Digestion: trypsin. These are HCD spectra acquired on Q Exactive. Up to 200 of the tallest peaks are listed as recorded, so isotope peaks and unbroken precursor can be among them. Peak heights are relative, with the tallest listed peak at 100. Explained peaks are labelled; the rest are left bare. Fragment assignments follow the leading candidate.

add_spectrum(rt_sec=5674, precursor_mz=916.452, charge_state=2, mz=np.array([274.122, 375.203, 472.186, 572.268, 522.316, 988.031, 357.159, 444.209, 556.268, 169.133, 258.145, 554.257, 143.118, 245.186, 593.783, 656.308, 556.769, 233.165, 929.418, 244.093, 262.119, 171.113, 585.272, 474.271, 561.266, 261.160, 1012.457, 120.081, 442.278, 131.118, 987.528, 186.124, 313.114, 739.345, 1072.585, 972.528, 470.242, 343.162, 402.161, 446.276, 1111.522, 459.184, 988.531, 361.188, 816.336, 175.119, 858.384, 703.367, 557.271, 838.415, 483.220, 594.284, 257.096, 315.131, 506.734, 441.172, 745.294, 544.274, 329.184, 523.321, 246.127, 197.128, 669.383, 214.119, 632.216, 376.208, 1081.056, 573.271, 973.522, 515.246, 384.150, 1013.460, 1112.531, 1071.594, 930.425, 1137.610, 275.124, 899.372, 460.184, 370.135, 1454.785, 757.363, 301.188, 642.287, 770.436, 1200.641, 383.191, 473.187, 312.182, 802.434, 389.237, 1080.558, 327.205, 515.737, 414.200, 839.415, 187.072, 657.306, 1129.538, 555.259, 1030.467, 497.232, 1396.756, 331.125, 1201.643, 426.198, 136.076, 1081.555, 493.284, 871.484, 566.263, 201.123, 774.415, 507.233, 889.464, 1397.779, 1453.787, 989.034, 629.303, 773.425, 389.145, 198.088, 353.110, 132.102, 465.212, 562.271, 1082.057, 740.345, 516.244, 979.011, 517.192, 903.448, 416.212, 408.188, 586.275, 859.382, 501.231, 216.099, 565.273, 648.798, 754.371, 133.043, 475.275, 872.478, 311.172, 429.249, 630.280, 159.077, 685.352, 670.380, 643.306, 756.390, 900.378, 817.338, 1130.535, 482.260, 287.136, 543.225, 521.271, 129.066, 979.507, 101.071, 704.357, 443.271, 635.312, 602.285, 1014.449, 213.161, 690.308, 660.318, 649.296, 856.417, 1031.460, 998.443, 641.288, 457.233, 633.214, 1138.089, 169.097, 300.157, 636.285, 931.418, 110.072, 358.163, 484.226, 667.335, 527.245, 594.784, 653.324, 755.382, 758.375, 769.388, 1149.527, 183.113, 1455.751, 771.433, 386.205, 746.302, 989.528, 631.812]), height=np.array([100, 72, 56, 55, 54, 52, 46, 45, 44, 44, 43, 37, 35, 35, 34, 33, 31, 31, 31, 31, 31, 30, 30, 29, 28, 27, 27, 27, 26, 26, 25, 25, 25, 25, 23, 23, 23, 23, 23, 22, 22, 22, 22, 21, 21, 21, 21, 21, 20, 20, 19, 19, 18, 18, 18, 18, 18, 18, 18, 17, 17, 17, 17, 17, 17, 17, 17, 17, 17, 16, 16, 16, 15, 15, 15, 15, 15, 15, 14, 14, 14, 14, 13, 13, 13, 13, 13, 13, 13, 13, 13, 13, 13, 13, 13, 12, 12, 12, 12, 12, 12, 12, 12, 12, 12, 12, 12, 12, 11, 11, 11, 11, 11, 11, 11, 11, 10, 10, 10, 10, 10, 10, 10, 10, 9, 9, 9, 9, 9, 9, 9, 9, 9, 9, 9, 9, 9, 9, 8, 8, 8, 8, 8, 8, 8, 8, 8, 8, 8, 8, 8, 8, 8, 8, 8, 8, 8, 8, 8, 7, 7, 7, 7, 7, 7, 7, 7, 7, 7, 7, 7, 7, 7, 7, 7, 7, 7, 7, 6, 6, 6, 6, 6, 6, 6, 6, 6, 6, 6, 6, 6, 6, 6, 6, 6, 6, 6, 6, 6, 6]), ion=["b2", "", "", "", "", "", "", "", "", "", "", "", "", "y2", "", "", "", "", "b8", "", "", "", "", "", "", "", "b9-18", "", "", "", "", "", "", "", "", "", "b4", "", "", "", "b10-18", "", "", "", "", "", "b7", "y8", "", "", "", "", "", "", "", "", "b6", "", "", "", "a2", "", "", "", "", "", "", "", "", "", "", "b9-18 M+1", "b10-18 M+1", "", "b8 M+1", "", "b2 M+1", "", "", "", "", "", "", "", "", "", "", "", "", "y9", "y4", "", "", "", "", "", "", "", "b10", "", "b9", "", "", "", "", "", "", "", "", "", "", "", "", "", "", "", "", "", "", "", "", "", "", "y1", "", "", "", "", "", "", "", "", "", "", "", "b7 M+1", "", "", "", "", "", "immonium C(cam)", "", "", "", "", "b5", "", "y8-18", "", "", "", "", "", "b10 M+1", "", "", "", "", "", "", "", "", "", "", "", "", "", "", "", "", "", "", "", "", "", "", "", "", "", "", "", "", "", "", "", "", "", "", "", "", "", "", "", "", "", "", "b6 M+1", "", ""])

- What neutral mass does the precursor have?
  M = (m/z − 1.00728) × 2 = 1830.889 Da.

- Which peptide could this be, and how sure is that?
  IC(+57.02)PVC(+57.02)DLATVGADASGLL
Match confidence: confident
Competing matches: none in contention